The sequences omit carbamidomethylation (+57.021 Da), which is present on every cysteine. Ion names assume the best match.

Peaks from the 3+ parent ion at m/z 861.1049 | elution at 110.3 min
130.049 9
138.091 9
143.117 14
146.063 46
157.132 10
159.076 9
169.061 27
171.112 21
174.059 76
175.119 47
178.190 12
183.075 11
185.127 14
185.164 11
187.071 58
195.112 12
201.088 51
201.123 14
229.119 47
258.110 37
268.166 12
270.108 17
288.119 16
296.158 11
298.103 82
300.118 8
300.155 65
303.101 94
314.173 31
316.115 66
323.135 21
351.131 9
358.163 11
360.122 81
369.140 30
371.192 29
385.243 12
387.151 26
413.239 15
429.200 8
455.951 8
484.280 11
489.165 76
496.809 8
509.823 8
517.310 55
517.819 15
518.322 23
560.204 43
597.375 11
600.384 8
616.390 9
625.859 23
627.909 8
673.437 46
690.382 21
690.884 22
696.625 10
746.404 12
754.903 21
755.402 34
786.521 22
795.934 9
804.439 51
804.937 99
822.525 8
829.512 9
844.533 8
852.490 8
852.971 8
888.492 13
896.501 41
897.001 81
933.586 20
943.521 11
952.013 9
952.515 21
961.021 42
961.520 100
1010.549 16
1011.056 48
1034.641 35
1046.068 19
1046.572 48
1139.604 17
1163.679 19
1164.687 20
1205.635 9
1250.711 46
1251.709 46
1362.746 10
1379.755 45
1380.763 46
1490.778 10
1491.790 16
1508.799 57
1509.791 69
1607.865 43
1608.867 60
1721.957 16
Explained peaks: [(175.119, "y1 +R"), (517.310, "y4 +GK[+28.0313]E"), (673.437, "y5 +K[+28.0313]"), (786.521, "y6 +I"), (933.586, "y7 +F"), (1034.641, "y8 +T"), (517.819, "y8^2+"), (1163.679, "y9 +E"), (1250.711, "y10 +S"), (625.859, "y10^2+"), (1379.755, "y11 +E"), (690.382, "y11^2+"), (1508.799, "y12 +E"), (754.903, "y12^2+"), (1607.865, "y13 +V"), (804.439, "y13^2+"), (896.501, "y15^2+ +AI"), (961.021, "y16^2+ +E"), (1010.549, "y17^2+ +V"), (1046.068, "y18^2+ +A"), (1490.778, "y12-18"), (952.013, "y16-18^2+"), (952.515, "y16-17^2+"), (258.110, "int. GEA"), (296.158, "int. EAI-18"), (298.103, "int. EGE-18"), (300.155, "int. EAV"), (314.173, "int. EAI"), (316.115, "int. EGE"), (358.163, "int. VEE"), (371.192, "int. AVEA"), (387.151, "int. EGEA"), (413.239, "int. VEAI"), (429.200, "int. EAVE"), (690.884, "y11^2+ isotope"), (755.402, "y12^2+ isotope"), (897.001, "y15^2+ isotope"), (1164.687, "y9 isotope"), (1251.709, "y10 isotope"), (1380.763, "y11 isotope"), (1491.790, "y12-18 isotope"), (1509.791, "y12 isotope"), (1608.867, "y13 isotope")]
Assignment: [+28.0313]-M[+15.9949]EGEAVEAIVEESETFIK[+28.0313]GK[+28.0313]ER
P(correct): 0.90
Formula: C112H185N27O40S
Monoisotopic mass: 2580.2993 Da
Precursor mass error: -2.5 ppm
Cleavages seen: 15 of 21
Protein's organism: Mus musculus
Precursor neutral mass: 2580.293 Da
Order not shown by the fragments: M1-E4, A8-I9, G19-E21

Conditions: Source organism: Mus musculus. Conditions of this sample: strain: C57BL/6; material: primary cortical neurons (embryonic, 7 days in vitro); medium: neurobasal medium with B27; extract: N-terminal peptide enrichment (TAILS); fraction: fraction 1. The peptides come from proteins digested with trypsin. Fragmentation was carried out by HCD, with LTQ Orbitrap as the instrument.